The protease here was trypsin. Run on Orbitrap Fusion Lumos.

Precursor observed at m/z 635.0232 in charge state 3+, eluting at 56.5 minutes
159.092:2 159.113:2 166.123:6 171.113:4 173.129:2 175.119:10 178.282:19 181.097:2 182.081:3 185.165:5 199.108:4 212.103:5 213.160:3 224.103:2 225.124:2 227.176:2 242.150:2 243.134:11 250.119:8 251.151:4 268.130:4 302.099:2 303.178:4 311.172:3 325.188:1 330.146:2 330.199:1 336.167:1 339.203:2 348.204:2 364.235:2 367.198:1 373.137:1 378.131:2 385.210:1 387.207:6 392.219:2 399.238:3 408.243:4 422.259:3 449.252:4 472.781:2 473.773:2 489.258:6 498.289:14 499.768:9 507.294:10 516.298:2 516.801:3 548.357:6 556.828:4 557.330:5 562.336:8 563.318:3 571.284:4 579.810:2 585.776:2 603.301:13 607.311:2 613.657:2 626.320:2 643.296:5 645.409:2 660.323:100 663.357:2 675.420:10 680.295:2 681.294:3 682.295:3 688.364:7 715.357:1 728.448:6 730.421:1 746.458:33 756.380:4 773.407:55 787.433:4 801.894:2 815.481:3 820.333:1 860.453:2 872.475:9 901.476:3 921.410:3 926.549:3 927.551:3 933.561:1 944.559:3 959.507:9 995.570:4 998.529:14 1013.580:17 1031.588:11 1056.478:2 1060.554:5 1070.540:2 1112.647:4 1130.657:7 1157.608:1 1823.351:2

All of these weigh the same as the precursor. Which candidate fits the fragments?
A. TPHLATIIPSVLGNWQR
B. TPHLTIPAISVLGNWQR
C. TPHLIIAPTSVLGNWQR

C, which is TPHLIIAPTSVLGNWQR.

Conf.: near certain
Peak labels:
y1: 175.119
y2: 303.178
y3: 489.258
y4: 603.301
y5: 660.323
y6: 773.407
y6(2+): 387.207
y7: 872.475
y8: 959.507
y9: 1060.554
y10: 1157.608
b2: 199.108
b3: 336.167
b4: 449.252
b5: 562.336
b6: 675.420
b7: 746.458
b8(2+): 422.259
b9: 944.559
b9(2+): 472.781
b10: 1031.588
b10(2+): 516.298
b11: 1130.657
y5-NH3: 643.296
y6-NH3: 756.380
b2-H2O: 181.097
b7-H2O: 728.448
b9-H2O: 926.549
b10-H2O: 1013.580
b10-H2O(2+): 507.294
b11-H2O: 1112.647
b11-H2O(2+): 556.828
a2: 171.113
int(VL-CO): 185.165
int(VL): 213.160
int(LI): 227.176
int(HL): 251.151
int(PHL): 348.204
int(HLI): 364.235
int(PTSV): 385.210
int(PHLIIA): 645.409
imm. W: 159.092
b10(2+) iso1: 516.801
b11-H2O(2+) iso1: 557.330
b9-H2O iso1: 927.551